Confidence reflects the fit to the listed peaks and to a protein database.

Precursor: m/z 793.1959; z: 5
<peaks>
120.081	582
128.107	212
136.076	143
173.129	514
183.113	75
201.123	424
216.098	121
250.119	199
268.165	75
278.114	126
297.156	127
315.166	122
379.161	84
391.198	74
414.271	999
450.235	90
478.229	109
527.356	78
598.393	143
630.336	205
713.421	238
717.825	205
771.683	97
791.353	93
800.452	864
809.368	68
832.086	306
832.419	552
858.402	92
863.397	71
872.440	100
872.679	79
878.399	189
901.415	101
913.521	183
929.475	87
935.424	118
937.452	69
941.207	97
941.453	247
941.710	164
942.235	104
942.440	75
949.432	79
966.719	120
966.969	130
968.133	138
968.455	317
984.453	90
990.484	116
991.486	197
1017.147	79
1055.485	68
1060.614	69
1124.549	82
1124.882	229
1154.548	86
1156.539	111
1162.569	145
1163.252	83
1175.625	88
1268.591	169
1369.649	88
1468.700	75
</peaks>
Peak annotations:
imm F: 120.081
imm Y: 136.076
a2: 173.129
b2-H2O: 183.113
b2: 201.123
int(TN): 216.098
int(NY-CO): 250.119
int(IPG): 268.165
int(NY): 278.114
b3-H2O: 297.156
b3: 315.166
int(TNY): 379.161
int(NYI): 391.198
y4: 414.271
a4: 450.235
b4: 478.229
y5: 527.356
y6: 598.393
y7: 713.421
y8: 800.452
y23+++: 832.086
y23+++ M+1: 832.419
b27+++: 1017.147
y10: 1060.614
y31+++: 1124.549
y31+++ M+1: 1124.882
y11: 1175.625
b13: 1468.700
Ranked matches:
1. VTNYIFDSLRGSDPSTHQRPPSEMADFLSDAIPGLK, 90%
Mods: none; Formula: C174H269N47O57S; Monoisotopic mass: 3960.9316 Da; Cleavages seen: 13 of 35; Source protein: TBC1 domain family member 15 (TBC1D15, Q8TC07)

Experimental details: The sample material stems from Homo sapiens. Conditions of this sample: extract: whole proteome; method: triplex SILAC (light/medium/heavy), basic reversed-phase fractionation, Q Exactive; silac mix: light DMSO, medium lenalidomide 1 uM, heavy lenalidomide 10 uM; fraction: 07. Protease: trypsin. The method of fragmentation was HCD.